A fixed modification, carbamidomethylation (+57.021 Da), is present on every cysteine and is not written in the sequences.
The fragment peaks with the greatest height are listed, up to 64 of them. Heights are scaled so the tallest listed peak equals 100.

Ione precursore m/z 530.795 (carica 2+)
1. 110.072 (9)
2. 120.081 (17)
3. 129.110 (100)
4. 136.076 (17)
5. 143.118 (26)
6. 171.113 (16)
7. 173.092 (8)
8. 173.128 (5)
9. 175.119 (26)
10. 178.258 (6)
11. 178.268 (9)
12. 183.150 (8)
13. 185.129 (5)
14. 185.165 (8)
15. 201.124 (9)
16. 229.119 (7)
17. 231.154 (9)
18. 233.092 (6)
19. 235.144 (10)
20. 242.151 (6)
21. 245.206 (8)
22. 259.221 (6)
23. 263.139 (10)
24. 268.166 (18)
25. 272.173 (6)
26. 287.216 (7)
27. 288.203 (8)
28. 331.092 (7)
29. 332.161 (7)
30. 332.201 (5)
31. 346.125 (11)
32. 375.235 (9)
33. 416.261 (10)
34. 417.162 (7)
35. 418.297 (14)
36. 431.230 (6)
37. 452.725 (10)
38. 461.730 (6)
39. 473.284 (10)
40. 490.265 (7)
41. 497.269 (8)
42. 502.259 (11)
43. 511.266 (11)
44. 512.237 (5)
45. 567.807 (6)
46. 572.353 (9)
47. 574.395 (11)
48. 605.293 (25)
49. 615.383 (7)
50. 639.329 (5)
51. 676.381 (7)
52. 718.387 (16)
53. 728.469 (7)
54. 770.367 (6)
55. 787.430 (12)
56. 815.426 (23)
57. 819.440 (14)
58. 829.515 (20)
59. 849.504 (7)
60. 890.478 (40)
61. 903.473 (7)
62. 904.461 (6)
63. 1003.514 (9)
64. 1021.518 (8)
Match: AVATLDMLAR
Reliability: 98%
Modifications: none; Molecular formula: C45H81N13O14S; Calculated monoisotopic mass: 1059.5747 Da; Intensity explained: 19%; Bond coverage: 4 of 9; Protein match: Chitooligosaccharide deacetylase (RHE_CH00942, Q2KBN3); Residues: 165-174; Species: Rhizobium etli; Measured neutral mass: 1059.575 Da; Order not shown by the fragments: A1-V2, L5-A9
Explained peaks:
  890.478 y8
  175.119 y1
  143.118 a2
  171.113 b2
  718.387 y6
  819.440 y7
  242.151 b3

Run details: The sample was obtained from Rhizobium etli CFN 42. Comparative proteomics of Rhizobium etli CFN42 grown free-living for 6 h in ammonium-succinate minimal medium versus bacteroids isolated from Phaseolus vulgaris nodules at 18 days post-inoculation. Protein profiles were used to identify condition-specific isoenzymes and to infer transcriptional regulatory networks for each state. Recorded for this sample: strain: CFN42; material: free-living cells; setting: free-living culture; time: 6 h growth; medium: minimal medium with ammonium chloride and succinate. Proteins were cut into peptides with trypsin. Spectra from LTQ, fragmentation method HCD.